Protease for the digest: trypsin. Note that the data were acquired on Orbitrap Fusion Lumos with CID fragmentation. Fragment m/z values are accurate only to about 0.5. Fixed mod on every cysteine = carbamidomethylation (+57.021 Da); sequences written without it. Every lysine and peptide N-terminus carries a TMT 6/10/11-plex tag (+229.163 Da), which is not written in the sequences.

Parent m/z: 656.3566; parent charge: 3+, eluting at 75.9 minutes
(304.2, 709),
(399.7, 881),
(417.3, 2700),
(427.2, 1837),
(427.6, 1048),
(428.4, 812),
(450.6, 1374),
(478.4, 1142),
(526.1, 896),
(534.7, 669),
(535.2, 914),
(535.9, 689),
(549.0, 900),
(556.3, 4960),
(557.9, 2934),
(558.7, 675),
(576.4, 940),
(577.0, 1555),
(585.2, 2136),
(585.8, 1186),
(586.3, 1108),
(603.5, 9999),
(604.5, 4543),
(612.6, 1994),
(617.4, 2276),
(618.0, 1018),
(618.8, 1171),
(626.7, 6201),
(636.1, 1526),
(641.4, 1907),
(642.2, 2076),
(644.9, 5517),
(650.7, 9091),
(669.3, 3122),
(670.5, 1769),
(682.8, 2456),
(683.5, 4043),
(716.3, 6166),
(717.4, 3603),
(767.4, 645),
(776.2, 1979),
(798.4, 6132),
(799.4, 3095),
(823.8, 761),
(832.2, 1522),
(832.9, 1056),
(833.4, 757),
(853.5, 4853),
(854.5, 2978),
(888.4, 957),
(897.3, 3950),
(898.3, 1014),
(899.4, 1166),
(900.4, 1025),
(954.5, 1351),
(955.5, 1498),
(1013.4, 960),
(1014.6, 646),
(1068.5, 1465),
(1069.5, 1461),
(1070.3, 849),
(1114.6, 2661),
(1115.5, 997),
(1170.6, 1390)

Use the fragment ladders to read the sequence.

Taking the precursor at m/z 656.3566 with its charge of 3+, we get a neutral mass of 1966.048 Da.

y series, reading in from the C-terminus, initial value water plus a proton (19.018):
y2 304.2: +285.2 = a gap that could be E + R, or V + W
y3 417.3: +113.1 = L/I
y4 603.5: +186.2 = W
y5 716.3: +112.8 = L/I
y6 853.5: +137.2 = H
y7 954.5: +101.0 = T
y8 1068.5: +114.0 = N
Remaining mass between the last y ion and MH+: 898.6 = an unassigned stretch

Here is the b series, read from the N-terminus and starting from a proton (1.007):
b? 556.3: +555.3 = maybe Y + Y, after taking off the terminal +229.16
b? 669.3: +113.0 = L/I
b? 798.4: +129.1 = E
b? 899.4: +101.0 = T
b? 1013.4: +114.0 = N
b? 1114.6: +101.2 = T

These steps get as far as <555.3>LETNTHLWL<285.2>, leaving the gaps open. Read L as L or I.

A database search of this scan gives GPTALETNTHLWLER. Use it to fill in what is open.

Gap 555.3 -> [TMT6plex]-GPTA (555.322)
Gap 285.2 -> ER (285.144)
Calculated mass 1966.048 Da; observed 1966.048 Da.

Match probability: 99%
Ion assignments: 304.2 y2; 417.3 y3; 427.2 y6²⁺; 450.6 b7²⁺; 535.2 y8²⁺; 549.0 b9-H2O²⁺; 556.3 b4; 557.9 b9²⁺; 585.8 y9²⁺; 603.5 y4; 604.5 y4 isotope; 617.4 b10-H2O²⁺; 626.7 b10²⁺; 650.7 precursor-H2O³⁺; 669.3 b5; 670.5 b5 isotope; 682.8 b11²⁺; 716.3 y5; 717.4 y5 isotope; 776.2 b12²⁺; 798.4 b6; 799.4 b6 isotope; 853.5 y6; 854.5 y6 isotope; 897.3 b14²⁺; 899.4 b7; 954.5 y7; 1013.4 b8; 1014.6 b8 isotope; 1068.5 y8; 1114.6 b9; 1115.5 b9 isotope